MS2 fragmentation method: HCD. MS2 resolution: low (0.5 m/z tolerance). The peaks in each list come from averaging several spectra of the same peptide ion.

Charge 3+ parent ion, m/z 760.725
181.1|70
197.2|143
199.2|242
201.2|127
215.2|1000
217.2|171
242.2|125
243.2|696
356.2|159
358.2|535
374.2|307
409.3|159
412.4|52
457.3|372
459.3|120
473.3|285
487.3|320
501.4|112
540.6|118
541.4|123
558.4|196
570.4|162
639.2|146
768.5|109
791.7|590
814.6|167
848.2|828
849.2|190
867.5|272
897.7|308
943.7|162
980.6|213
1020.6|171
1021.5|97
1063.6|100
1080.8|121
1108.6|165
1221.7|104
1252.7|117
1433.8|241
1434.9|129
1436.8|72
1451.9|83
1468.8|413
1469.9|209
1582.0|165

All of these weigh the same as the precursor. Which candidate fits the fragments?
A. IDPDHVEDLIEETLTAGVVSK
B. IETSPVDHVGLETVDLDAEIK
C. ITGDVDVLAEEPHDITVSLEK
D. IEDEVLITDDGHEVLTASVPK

Final answer: D, IEDEVLITDDGHEVLTASVPK. Ion types: b and y; matched: 1 for A, 2 for B, 2 for C and 15 for D.

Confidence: 0.99
Peak annotations: [(215.2, "a(2)+"), (243.2, "b(2)+"), (358.2, "b(3)+"), (412.4, "y(4)-H2O+"), (459.3, "a(4)+"), (487.3, "b(4)+"), (501.4, "y(5)+"), (558.4, "a(5)+"), (791.7, "y(15)++"), (814.6, "y(8)+"), (848.2, "y(16)++"), (897.7, "y(17)++"), (943.7, "y(9)+"), (1080.8, "y(10)+"), (1252.7, "y(12)+"), (1468.8, "y(14)+"), (1469.9, "y(14)+ iso1"), (1582.0, "y(15)+")]